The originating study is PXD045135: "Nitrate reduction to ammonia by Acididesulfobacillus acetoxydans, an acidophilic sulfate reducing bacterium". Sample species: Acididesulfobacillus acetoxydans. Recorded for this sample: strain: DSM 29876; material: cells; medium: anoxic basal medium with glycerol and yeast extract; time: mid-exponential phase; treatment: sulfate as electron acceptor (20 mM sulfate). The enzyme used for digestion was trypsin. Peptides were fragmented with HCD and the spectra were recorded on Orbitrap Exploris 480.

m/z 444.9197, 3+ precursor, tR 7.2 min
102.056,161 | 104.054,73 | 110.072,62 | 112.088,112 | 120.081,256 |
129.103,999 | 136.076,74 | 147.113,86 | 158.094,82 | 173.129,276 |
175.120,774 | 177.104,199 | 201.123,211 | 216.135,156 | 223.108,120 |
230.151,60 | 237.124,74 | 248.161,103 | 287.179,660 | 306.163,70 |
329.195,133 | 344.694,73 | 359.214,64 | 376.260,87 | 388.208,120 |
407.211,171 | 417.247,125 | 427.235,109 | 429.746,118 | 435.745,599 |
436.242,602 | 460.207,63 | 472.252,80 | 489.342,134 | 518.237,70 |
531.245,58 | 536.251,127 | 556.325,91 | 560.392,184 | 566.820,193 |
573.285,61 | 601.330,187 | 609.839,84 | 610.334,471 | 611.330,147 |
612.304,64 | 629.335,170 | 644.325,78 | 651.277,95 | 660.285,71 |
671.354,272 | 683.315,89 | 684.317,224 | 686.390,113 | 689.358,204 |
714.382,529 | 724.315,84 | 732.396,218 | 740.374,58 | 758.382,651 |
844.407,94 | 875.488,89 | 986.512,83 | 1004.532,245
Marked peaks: 147.11 y1 | 248.16 y2 | 376.26 y3 | 489.34 y4 | 875.49 y8 | 1004.53 y9 | 566.82 y10++ | 610.33 y11++ | 201.12 b2 | 573.29 b5 | 644.33 b6 | 844.41 b8 | 129.10 y1-H2O | 230.15 y2-H2O | 986.51 y9-H2O | 601.33 y11-H2O++ | 173.13 a2 | 460.21 internal SKED | 102.06 Imm-E
Suggested sequence: ISKEDAEALKTK
Probability: 99%
Formula: C57H101N15O21; Theoretical neutral mass: 1331.7296 Da; Precursor mass error: +5.7 ppm; Neutral mass: 1331.737 Da; Residues the ladder does not order: E7-A8